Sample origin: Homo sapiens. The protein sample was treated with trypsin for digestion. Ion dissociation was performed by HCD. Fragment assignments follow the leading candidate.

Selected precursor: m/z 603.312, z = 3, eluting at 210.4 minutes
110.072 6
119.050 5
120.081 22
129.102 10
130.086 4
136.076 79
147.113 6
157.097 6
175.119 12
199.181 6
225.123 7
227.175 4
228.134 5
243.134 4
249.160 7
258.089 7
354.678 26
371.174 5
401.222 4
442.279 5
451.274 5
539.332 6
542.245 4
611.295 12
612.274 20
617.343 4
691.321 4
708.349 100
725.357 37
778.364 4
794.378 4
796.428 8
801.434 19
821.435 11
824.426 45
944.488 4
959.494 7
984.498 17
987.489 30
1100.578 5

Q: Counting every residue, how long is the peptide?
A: 14 residues long.

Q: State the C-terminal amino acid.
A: Arginine (R)

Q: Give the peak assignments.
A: 136.076 is imm(Y), 175.119 is y1, 225.123 is internal EI-H2O, 243.134 is internal EI, 258.089 is internal PC(cam), 354.678 is y5^2, 371.174 is internal LPC(cam), 611.295 is y4, 612.274 is b5, 691.321 is y5-NH3, 708.349 is y5, 725.357 is b6, 796.428 is a7, 821.435 is y6, 824.426 is b7, 959.494 is a8, 984.498 is y7, 987.489 is b8, 1100.578 is b9

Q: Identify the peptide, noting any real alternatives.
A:
1. (carb)-GPREEIVYLPC(cam)IYR, 0.99

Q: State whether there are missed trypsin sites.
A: It contains 1, located after R3.